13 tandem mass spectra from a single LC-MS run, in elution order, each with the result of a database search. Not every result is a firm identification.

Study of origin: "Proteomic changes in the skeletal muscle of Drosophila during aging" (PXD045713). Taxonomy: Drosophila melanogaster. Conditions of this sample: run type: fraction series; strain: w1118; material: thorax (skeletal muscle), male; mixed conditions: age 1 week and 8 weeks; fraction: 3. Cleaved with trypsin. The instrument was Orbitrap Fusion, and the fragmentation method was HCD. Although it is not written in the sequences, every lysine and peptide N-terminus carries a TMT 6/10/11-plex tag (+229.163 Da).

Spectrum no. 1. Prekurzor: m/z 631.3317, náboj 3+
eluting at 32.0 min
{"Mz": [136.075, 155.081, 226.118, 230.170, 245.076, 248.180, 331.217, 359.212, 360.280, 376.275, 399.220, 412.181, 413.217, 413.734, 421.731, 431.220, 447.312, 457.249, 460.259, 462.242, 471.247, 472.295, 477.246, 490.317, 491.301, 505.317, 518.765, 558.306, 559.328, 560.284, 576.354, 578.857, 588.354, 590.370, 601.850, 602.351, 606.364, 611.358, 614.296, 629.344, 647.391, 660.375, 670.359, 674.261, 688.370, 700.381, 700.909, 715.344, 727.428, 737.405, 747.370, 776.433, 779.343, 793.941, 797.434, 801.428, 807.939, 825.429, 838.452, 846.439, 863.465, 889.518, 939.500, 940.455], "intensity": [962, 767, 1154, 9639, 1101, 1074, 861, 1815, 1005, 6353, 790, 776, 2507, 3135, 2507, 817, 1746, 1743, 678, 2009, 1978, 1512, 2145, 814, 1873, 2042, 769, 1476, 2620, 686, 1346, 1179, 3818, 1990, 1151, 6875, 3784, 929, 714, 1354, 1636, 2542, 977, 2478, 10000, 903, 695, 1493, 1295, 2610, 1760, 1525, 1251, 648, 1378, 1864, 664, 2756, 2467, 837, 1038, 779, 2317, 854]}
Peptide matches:
1. ELSEHQTTMTEK (confident)
Error: -1.6 ppm
Intensity explained: 50%
Assigned peaks:
| m/z | ion |
|---|---|
| 230.170 | intact tag |
| 331.217 | a1 |
| 359.212 | b1 |
| 376.275 | y1 |
| 413.217 | b5++ |
| 472.295 | b2 |
| 477.246 | b6++ |
| 505.317 | y2 |
| 518.765 | b7-H2O++ |
| 559.328 | b3 |
| 588.354 | y3-H2O |
| 606.364 | y3 |
| 660.375 | a4 |
| 670.359 | b4-H2O |
| 688.370 | b4 |
| 737.405 | y4 |
| 797.434 | a5 |
| 825.429 | b5 |
| 838.452 | y5 |
| 939.500 | y6 |

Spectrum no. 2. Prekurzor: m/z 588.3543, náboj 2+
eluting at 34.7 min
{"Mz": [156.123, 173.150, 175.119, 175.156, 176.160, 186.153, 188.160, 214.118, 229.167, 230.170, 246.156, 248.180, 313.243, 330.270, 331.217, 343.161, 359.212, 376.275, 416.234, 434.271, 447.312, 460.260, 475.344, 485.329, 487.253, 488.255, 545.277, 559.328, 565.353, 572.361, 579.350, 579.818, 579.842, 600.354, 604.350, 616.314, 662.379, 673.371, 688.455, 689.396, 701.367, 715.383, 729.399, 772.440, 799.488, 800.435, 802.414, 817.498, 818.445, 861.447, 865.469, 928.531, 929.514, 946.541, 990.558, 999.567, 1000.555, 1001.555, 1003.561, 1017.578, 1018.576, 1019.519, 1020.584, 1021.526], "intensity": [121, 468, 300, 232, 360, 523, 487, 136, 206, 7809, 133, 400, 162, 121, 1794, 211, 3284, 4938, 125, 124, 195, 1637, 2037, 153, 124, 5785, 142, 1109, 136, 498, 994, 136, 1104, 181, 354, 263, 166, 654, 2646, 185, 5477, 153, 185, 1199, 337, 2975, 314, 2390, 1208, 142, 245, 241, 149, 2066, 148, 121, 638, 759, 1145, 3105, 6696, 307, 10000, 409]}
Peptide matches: not identified

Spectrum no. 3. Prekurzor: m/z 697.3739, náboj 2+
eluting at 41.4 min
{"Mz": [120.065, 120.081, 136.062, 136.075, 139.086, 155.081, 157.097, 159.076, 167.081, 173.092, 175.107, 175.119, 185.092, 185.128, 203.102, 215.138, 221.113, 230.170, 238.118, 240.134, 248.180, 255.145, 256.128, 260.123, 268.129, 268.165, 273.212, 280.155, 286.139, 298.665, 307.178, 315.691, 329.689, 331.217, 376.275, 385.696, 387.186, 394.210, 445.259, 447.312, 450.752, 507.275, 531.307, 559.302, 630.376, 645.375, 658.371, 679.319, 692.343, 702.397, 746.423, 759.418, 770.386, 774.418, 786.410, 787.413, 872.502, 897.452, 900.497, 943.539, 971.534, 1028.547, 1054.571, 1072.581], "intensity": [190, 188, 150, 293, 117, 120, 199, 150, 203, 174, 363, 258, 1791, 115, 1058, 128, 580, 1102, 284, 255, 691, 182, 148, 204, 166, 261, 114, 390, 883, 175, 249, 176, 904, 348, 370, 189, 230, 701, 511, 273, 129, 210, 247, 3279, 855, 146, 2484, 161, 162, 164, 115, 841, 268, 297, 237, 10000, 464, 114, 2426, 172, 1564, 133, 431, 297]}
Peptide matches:
1. TNNVEIATTTT (confident)
Error: +2.4 ppm
Intensity explained: 69%
Assigned peaks:
| m/z | ion |
|---|---|
| 120.065 | y1 |
| 155.081 | AT-H2O internal |
| 173.092 | AT internal |
| 185.128 | IA internal |
| 203.102 | y2-H2O |
| 221.113 | y2 |
| 230.170 | intact tag |
| 331.217 | b1 |
| 445.259 | b2 |
| 531.307 | a3 |
| 559.302 | b3 |
| 630.376 | a4 |
| 658.371 | b4 |
| 759.418 | a5 |
| 770.386 | b5-NH3 |
| 787.413 | b5 |
| 872.502 | a6 |
| 900.497 | b6 |
| 943.539 | a7 |
| 971.534 | b7 |
| 1054.571 | b8-H2O |
| 1072.581 | b8 |

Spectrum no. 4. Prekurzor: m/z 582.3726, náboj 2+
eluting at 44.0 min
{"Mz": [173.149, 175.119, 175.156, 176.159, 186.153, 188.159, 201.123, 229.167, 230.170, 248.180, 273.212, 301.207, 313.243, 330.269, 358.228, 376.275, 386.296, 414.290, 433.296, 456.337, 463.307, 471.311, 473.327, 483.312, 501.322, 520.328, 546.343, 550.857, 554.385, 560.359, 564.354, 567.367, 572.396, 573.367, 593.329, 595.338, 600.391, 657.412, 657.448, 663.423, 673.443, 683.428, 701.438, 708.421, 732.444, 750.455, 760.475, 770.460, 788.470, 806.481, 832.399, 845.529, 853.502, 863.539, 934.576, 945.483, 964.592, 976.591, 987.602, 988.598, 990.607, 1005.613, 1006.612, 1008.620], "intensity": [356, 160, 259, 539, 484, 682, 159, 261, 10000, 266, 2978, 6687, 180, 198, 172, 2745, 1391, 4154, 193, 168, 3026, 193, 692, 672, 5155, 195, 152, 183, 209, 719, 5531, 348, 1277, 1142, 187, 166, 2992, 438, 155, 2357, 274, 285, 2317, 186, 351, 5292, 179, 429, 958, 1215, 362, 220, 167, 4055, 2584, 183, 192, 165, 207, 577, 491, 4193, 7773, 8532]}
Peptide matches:
1. ALSVTSK (probable)
Error: -1.8 ppm
Intensity explained: 66%
Assigned peaks:
| m/z | ion |
|---|---|
| 201.123 | LS internal |
| 230.170 | intact tag |
| 273.212 | a1 |
| 301.207 | b1 |
| 376.275 | y1 |
| 386.296 | a2 |
| 414.290 | b2 |
| 463.307 | y2 |
| 473.327 | a3 |
| 483.312 | b3-H2O |
| 501.322 | b3 |
| 546.343 | y3-H2O |
| 564.354 | y3 |
| 572.396 | a4 |
| 573.367 | p-H2O++ |
| 600.391 | b4 |
| 663.423 | y4 |
| 673.443 | a5 |
| 683.428 | b5-H2O |
| 701.438 | b5 |
| 732.444 | y5-H2O |
| 750.455 | y5 |
| 760.475 | a6 |
| 770.460 | b6-H2O |
| 788.470 | b6 |
| 845.529 | y6-H2O |
| 863.539 | y6 |

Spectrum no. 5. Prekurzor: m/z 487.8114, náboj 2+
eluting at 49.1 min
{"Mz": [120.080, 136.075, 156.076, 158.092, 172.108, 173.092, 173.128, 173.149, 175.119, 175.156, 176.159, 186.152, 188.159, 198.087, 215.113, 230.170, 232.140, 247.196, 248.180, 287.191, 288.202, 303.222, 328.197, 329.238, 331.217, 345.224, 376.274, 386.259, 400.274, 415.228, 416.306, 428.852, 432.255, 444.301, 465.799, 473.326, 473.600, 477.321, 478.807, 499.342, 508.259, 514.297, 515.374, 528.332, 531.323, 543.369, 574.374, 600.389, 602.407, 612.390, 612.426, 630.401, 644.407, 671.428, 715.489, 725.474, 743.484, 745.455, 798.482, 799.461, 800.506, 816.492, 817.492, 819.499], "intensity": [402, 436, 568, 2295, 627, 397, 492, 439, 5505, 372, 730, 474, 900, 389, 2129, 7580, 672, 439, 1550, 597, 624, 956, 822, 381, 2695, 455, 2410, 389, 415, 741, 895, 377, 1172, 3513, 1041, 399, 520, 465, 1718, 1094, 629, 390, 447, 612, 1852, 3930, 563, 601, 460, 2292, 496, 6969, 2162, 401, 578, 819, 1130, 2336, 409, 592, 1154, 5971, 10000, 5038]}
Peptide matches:
1. TIVSLGR (probable)
Error: -4.2 ppm
Intensity explained: 54%
Assigned peaks:
| m/z | ion |
|---|---|
| 158.092 | y1-NH3 |
| 175.119 | y1 |
| 215.113 | y2-NH3 |
| 230.170 | intact tag |
| 232.140 | y2 |
| 303.222 | a1 |
| 328.197 | y3-NH3 |
| 331.217 | b1 |
| 345.224 | y3 |
| 415.228 | y4-NH3 |
| 416.306 | a2 |
| 432.255 | y4 |
| 444.301 | b2 |
| 478.807 | p-H2O++ |
| 514.297 | y5-NH3 |
| 515.374 | a3 |
| 531.323 | y5 |
| 543.369 | b3 |
| 602.407 | a4 |
| 612.390 | b4-H2O |
| 630.401 | b4 |
| 644.407 | y6 |
| 715.489 | a5 |
| 725.474 | b5-H2O |
| 743.484 | b5 |
| 800.506 | b6 |

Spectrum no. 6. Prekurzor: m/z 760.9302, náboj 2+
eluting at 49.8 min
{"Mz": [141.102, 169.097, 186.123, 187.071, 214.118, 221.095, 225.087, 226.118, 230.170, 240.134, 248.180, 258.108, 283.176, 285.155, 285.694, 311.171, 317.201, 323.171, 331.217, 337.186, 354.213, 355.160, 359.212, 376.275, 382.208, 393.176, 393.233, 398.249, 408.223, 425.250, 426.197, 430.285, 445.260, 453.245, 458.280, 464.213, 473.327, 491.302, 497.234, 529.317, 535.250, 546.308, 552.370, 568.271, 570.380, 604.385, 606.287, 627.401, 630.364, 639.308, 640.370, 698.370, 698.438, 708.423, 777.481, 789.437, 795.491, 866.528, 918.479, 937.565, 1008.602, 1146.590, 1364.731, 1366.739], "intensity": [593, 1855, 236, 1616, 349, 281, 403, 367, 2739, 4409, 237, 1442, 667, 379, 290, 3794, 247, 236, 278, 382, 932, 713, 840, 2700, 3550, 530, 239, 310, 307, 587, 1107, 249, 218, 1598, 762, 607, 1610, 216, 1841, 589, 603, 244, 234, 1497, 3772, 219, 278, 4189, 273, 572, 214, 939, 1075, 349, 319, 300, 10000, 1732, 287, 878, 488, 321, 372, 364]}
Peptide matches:
1. SQTLEEIDK (possible)
Assigned peaks:
| m/z | ion |
|---|---|
| 230.170 | intact tag |
| 317.201 | b1 |
| 376.275 | y1 |
| 445.260 | b2 |
| 491.302 | y2 |
| 546.308 | b3 |
| 604.385 | y3 |

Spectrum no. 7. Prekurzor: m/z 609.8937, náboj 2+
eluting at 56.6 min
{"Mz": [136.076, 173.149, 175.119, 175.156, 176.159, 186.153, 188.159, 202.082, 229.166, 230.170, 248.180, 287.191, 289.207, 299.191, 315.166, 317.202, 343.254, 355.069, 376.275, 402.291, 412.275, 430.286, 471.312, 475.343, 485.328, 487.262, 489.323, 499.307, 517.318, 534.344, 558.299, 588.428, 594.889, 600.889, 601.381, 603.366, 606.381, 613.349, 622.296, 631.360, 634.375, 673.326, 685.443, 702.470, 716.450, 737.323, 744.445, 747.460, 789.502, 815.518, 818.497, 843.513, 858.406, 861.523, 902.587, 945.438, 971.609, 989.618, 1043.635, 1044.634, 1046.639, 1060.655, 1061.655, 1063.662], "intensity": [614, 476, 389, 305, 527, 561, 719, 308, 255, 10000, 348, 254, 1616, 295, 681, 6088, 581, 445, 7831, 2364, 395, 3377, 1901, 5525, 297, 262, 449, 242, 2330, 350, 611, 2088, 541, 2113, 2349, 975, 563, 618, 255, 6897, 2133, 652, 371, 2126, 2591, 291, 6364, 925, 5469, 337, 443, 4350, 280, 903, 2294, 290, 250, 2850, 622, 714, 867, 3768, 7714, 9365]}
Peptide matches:
1. SISNIVK (probable)
2. SLSNLVK (unlikely)
The sequence fits with Ile and with Leu.
Error: -1.7 ppm
Intensity explained: 65%
Assigned peaks (first sequence):
| m/z | ion |
|---|---|
| 202.082 | SN internal |
| 230.170 | intact tag |
| 289.207 | a1 |
| 315.166 | ISN internal |
| 317.202 | b1 |
| 376.275 | y1 |
| 402.291 | a2 |
| 412.275 | b2-H2O |
| 430.286 | b2 |
| 475.343 | y2 |
| 489.323 | a3 |
| 499.307 | b3-H2O |
| 517.318 | b3 |
| 588.428 | y3 |
| 600.889 | p-H2O++ |
| 601.381 | p-NH3++ |
| 603.366 | a4 |
| 613.349 | b4-H2O |
| 631.360 | b4 |
| 685.443 | y4-NH3 |
| 702.470 | y4 |
| 716.450 | a5 |
| 744.445 | b5 |
| 789.502 | y5 |
| 815.518 | a6 |
| 843.513 | b6 |
| 902.587 | y6 |

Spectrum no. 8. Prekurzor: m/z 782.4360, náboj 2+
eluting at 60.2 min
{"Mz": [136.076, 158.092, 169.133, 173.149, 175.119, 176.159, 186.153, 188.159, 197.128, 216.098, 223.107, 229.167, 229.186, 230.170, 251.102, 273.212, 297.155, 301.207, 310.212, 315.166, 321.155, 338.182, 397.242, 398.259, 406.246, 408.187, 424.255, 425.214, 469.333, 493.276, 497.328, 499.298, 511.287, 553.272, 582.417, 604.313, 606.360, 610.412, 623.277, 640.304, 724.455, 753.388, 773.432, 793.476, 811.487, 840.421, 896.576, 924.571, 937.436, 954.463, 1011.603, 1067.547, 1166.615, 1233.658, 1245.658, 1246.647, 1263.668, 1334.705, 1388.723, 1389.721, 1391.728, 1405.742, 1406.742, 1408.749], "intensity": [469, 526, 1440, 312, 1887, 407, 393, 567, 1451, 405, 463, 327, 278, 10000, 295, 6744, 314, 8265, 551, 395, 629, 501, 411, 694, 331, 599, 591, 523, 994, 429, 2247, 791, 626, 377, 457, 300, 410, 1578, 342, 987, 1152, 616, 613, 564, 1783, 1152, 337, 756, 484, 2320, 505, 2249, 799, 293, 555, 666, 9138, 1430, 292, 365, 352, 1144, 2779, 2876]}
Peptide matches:
1. APVINSISQSYR (confident)
Error: -2.9 ppm
Intensity explained: 82%
Assigned peaks:
| m/z | ion |
|---|---|
| 136.076 | immonium Y |
| 158.092 | y1-NH3 |
| 169.133 | PV-CO internal |
| 175.119 | y1 |
| 197.128 | PV internal |
| 216.098 | SQ internal |
| 223.107 | SY-CO internal |
| 230.170 | intact tag |
| 251.102 | SY internal |
| 273.212 | a1 |
| 297.155 | INS-H2O internal |
| 301.207 | b1 |
| 310.212 | PVI internal |
| 315.166 | INS internal |
| 321.155 | y2-NH3 |
| 338.182 | y2 |
| 398.259 | b2 |
| 408.187 | y3-NH3 |
| 424.255 | PVIN internal |
| 425.214 | y3 |
| 469.333 | a3 |
| 497.328 | b3 |
| 511.287 | PVINS internal |
| 553.272 | y4 |
| 582.417 | a4 |
| 610.412 | b4 |
| 623.277 | y5-NH3 |
| 640.304 | y5 |
| 724.455 | b5 |
| 753.388 | y6 |
| 773.432 | p-H2O++ |
| 793.476 | b6-H2O |
| 811.487 | b6 |
| 840.421 | y7 |
| 896.576 | a7 |
| 924.571 | b7 |
| 937.436 | y8-NH3 |
| 954.463 | y8 |
| 1011.603 | b8 |
| 1067.547 | y9 |
| 1166.615 | y10 |
| 1245.658 | y11-H2O |
| 1246.647 | y11-NH3 |
| 1263.668 | y11 |

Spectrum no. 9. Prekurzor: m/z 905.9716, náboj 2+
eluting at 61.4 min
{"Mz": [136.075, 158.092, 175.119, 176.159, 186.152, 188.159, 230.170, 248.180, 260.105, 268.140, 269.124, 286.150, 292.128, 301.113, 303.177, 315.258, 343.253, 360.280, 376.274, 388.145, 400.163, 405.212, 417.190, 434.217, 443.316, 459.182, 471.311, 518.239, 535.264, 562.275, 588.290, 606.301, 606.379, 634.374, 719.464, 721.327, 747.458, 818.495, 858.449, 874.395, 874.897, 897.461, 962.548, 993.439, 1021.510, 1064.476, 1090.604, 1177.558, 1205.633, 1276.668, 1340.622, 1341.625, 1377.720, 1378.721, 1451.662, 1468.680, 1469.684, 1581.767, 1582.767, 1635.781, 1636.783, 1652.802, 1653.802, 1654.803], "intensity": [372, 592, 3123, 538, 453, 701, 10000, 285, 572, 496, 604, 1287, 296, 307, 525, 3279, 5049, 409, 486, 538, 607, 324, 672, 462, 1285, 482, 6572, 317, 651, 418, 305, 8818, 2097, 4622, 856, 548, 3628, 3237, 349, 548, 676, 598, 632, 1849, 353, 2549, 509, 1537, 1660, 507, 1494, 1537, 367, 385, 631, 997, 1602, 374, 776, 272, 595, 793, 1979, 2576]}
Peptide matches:
1. LQYLAAGQDATM[Oxidation]QR (probable)
Error: +2.2 ppm
Intensity explained: 66%
Assigned peaks:
| m/z | ion |
|---|---|
| 136.075 | immonium Y |
| 158.092 | y1-NH3 |
| 175.119 | y1 |
| 230.170 | intact tag |
| 286.150 | y2-NH3 |
| 292.128 | QY internal |
| 301.113 | GQD internal |
| 303.177 | y2 |
| 315.258 | a1 |
| 343.253 | b1 |
| 405.212 | QYL internal |
| 443.316 | a2 |
| 471.311 | b2 |
| 606.379 | a3 |
| 634.374 | b3 |
| 719.464 | a4 |
| 747.458 | b4 |
| 818.495 | b5 |
| 897.461 | p-NH3++ |
| 993.439 | y9 |
| 1064.476 | y10 |
| 1177.558 | y11 |
| 1340.622 | y12 |
| 1341.625 | y12 isotope |
| 1451.662 | y13-NH3 |
| 1468.680 | y13 |
| 1469.684 | y13 isotope |

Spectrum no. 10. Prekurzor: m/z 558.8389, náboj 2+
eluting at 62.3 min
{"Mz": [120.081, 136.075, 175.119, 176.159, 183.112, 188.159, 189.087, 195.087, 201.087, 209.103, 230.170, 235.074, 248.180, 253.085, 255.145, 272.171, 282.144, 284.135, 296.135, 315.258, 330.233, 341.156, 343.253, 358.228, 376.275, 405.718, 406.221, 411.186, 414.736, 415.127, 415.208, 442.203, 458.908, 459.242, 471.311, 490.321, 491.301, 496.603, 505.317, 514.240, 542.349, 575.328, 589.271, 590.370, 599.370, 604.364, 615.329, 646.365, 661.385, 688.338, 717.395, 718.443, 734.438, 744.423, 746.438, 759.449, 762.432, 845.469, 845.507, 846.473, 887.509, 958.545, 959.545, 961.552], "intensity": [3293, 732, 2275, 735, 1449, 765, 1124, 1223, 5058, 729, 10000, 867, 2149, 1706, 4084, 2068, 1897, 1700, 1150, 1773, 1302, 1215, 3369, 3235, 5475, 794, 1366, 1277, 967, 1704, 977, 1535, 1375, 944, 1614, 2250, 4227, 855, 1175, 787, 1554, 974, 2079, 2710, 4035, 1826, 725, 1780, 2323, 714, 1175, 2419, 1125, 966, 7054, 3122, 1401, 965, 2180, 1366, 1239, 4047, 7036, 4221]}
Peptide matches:
1. QLAGFVPR (probable)
Error: -1.9 ppm
Intensity explained: 37%
Assigned peaks:
| m/z | ion |
|---|---|
| 120.081 | immonium F |
| 175.119 | y1 |
| 230.170 | intact tag |
| 255.145 | y2-NH3 |
| 272.171 | y2 |
| 330.233 | a1 |
| 358.228 | b1 |
| 471.311 | b2 |
| 542.349 | b3 |
| 575.328 | y5 |
| 599.370 | b4 |
| 646.365 | y6 |
| 718.443 | a5 |
| 746.438 | b5 |
| 759.449 | y7 |
| 845.507 | b6 |

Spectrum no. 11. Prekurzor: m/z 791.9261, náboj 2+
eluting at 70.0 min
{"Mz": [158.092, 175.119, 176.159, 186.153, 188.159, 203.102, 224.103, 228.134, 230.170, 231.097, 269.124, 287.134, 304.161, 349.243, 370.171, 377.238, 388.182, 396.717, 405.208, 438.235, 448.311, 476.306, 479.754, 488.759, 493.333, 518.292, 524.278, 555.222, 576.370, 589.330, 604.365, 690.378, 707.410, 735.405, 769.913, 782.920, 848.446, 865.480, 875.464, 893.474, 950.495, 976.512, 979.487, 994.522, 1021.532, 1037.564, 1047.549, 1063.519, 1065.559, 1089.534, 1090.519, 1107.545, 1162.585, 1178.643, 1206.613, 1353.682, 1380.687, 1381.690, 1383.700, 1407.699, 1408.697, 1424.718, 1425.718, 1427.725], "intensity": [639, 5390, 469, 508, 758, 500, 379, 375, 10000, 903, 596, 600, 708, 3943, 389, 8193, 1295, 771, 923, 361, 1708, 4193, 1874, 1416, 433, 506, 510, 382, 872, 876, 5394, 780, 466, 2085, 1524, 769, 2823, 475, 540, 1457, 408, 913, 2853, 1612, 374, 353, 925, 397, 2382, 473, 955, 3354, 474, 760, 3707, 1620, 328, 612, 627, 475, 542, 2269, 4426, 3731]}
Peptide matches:
1. FVQMGTTAITER (confident)
Error: -0.7 ppm
Intensity explained: 74%
Assigned peaks:
| m/z | ion |
|---|---|
| 158.092 | y1-NH3 |
| 175.119 | y1 |
| 203.102 | TT internal |
| 228.134 | VQ internal |
| 230.170 | intact tag |
| 231.097 | TE internal |
| 287.134 | y2-NH3 |
| 304.161 | y2 |
| 349.243 | a1 |
| 377.238 | b1 |
| 388.182 | y3-NH3 |
| 405.208 | y3 |
| 448.311 | a2 |
| 476.306 | b2 |
| 518.292 | y4 |
| 576.370 | a3 |
| 589.330 | y5 |
| 604.365 | b3 |
| 690.378 | y6 |
| 707.410 | a4 |
| 735.405 | b4 |
| 782.920 | p-H2O++ |
| 848.446 | y8 |
| 865.480 | a6 |
| 875.464 | b6-H2O |
| 893.474 | b6 |
| 976.512 | b7-H2O |
| 979.487 | y9 |
| 994.522 | b7 |
| 1037.564 | a8 |
| 1047.549 | b8-H2O |
| 1065.559 | b8 |
| 1089.534 | y10-H2O |
| 1090.519 | y10-NH3 |
| 1107.545 | y10 |
| 1178.643 | b9 |
| 1206.613 | y11 |

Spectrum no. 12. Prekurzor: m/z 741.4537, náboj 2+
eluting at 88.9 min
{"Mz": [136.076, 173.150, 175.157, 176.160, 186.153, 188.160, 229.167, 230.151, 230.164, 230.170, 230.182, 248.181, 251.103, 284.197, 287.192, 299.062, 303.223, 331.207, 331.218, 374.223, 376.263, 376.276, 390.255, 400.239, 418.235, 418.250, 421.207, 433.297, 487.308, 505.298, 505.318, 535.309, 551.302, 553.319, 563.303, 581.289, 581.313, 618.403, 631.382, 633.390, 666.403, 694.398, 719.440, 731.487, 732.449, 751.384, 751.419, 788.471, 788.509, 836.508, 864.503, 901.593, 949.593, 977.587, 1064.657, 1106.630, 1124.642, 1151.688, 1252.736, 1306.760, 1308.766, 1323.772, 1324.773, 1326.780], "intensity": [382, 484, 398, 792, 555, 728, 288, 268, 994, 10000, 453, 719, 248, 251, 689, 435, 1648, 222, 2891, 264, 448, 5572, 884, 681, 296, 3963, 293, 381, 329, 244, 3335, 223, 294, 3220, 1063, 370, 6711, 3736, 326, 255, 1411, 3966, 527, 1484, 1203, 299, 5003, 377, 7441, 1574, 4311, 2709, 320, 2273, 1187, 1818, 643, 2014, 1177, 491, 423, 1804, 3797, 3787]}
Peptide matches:
1. GGRGHGLLEK (likely)
Assigned peaks:
| m/z | ion |
|---|---|
| 230.170 | intact tag |
| 284.197 | GLL internal |
| 287.192 | b1 |
| 376.276 | y1 |
| 487.308 | y2-H2O |
| 505.318 | y2 |
| 618.403 | y3 |
| 666.403 | a5 |
| 694.398 | b5 |
| 731.487 | y4 |
| 732.449 | p-H2O++ |
| 751.419 | b6 |
| 788.509 | y5 |
| 836.508 | a7 |
| 864.503 | b7 |
| 949.593 | a8 |
| 977.587 | b8 |
| 1106.630 | b9 |

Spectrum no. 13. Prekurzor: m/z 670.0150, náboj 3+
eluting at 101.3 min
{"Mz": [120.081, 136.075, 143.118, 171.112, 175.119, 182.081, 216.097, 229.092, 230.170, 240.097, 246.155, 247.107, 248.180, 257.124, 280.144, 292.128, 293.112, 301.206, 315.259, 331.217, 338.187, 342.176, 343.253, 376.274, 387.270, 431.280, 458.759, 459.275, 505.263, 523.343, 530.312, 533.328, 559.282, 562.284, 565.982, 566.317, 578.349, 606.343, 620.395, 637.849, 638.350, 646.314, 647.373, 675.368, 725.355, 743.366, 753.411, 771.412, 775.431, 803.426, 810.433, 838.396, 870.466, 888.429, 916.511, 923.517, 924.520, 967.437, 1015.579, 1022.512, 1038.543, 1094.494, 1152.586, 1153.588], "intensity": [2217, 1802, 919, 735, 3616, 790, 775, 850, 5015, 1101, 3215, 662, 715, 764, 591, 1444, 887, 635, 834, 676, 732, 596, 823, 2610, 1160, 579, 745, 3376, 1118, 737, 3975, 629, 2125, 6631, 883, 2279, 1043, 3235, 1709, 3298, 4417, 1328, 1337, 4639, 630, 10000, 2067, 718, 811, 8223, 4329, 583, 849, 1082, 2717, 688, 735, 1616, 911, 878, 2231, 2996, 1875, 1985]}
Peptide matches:
1. TQFFGLDNLPSPTADR (confident)
Error: -1.6 ppm
Intensity explained: 39%
Assigned peaks:
| m/z | ion |
|---|---|
| 120.081 | immonium F |
| 175.119 | y1 |
| 230.170 | intact tag |
| 280.144 | y5++ |
| 331.217 | b1 |
| 431.280 | a2 |
| 459.275 | b2 |
| 559.282 | y5 |
| 578.349 | a3 |
| 606.343 | b3 |
| 646.314 | y6 |
| 725.355 | y7-H2O |
| 743.366 | y7 |
| 753.411 | b4 |
| 810.433 | b5 |
| 923.517 | b6 |
| 924.520 | b6 isotope |
| 1038.543 | b7 |
| 1152.586 | b8 |
| 1153.588 | b8 isotope |